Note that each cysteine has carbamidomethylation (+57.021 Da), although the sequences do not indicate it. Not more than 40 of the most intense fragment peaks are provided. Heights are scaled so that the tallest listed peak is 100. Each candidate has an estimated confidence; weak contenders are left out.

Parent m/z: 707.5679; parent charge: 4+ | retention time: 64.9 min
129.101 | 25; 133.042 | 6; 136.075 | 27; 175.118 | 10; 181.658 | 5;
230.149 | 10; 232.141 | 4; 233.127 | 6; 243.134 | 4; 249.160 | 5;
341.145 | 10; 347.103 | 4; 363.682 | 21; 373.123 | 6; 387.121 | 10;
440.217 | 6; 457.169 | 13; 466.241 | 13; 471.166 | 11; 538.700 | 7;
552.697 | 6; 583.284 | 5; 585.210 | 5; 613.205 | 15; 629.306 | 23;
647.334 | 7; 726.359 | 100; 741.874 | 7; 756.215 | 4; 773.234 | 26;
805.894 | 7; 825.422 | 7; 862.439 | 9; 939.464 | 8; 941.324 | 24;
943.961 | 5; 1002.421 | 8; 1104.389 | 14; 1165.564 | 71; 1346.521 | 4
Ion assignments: y1 at 175.118; y3 at 466.241; y4 at 629.306; y5 at 726.359; y5^2+ at 363.682; y6 at 825.422; y7 at 939.464; y9 at 1165.564; y9^2+ at 583.284; y10^2+ at 647.334; y13^2+ at 805.894; y14^2+ at 862.439; y15^2+ at 943.961; b3 at 347.103; b5 at 613.205; b6 at 773.234; b6^2+ at 387.121; b8 at 941.324; b8^2+ at 471.166; b9 at 1104.389; b9^2+ at 552.697; b11 at 1346.521; a1 at 133.042; a5 at 585.210; internal TK at 230.149; internal LE at 243.134; internal PEN at 341.145; internal PENV at 440.217; immonium Y at 136.075
Top candidate: CDAEHCPAYLESTKPENVPYYQR [firm, 99%]
Modified residues: only the fixed ones
Molecular formula: C122H179N33O41S2
Calculated mass: 2826.2378 Da
Bond coverage: 15 of 22
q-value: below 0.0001
Taxon: Mycobacterium tuberculosis
Observed mass: 2826.242 Da
Order not fixed by the main ion series: C1-A3, E4-H5, P7-A8, S12-T13, P15-E16, Y21-Q22

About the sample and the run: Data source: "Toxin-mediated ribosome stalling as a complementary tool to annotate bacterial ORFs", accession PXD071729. Source species: Mycobacterium tuberculosis H37Rv. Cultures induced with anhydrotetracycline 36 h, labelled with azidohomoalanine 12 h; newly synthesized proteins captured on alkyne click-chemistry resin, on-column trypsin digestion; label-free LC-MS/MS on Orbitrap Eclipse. enzyme=trypsin. MS used: Orbitrap Eclipse.